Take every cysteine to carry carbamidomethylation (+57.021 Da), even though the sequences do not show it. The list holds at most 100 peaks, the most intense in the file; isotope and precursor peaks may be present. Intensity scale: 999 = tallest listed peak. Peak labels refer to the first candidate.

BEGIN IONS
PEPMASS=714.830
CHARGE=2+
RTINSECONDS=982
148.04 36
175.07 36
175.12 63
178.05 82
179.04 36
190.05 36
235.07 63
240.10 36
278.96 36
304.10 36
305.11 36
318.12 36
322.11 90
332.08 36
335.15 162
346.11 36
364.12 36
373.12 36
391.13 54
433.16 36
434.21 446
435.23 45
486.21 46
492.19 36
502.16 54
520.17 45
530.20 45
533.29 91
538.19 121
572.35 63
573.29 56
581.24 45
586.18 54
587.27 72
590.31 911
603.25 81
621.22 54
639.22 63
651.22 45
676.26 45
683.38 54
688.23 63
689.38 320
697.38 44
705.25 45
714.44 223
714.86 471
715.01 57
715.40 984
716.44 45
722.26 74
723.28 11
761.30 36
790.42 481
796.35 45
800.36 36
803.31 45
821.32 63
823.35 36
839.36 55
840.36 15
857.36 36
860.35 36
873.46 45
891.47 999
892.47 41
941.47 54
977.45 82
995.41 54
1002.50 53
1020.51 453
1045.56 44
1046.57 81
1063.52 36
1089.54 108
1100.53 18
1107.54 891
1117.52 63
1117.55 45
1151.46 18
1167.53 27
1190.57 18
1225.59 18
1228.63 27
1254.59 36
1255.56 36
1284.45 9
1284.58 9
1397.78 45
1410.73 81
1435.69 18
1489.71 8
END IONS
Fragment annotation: 175.12 (y1 +R) | 335.15 (y2 +C) | 434.21 (y3 +V) | 533.29 (y4 +V) | 590.31 (y5 +G) | 689.38 (y6 +V) | 790.42 (y7 +T) | 891.47 (y8 +T) | 1020.51 (y9 +E) | 1107.54 (y10 +S) | 1254.59 (y11 +M(ox)) | 175.07 (b2 +SS) | 322.11 (b3 +M(ox)) | 538.19 (b5 +SE) | 839.36 (b8 +TTV) | 318.12 (y2-NH3) | 873.46 (y8-H2O) | 1002.50 (y9-H2O) | 1089.54 (y10-H2O) | 304.10 (b3-H2O) | 391.13 (b4-H2O) | 520.17 (b5-H2O) | 621.22 (b6-H2O) | 722.26 (b7-H2O) | 235.07 (internal-SM(ox)) | 346.11 (internal-M(ox)SE-H2O) | 364.12 (internal-M(ox)SE) | 840.36 (b8 13C) | 892.47 (y8 13C)
Peptide: SSM(ox)SETTVGVVCR (prob. 0.99)
Chemical formula: C55H97N17O23S2
Monoisotopic mass: 1427.6385 Da
Backbone bonds with an ion: 11 of 12
Order not fixed by the main ion series: none

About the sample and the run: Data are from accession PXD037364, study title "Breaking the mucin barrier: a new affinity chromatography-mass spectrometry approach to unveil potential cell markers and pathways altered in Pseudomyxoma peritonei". The study's record names Homo sapiens and Trypanosoma cruzi cruzi. Mucin homogenised, Con A then albumin/IgG depletion columns, acetone precipitation, EasyPep trypsin digestion; nanoLC on TripleTOF 6600+, pooled DDA runs for spectral library, samples by SWATH DIA. The sample was digested using trypsin. Note that the instrument was TripleTOF 6600.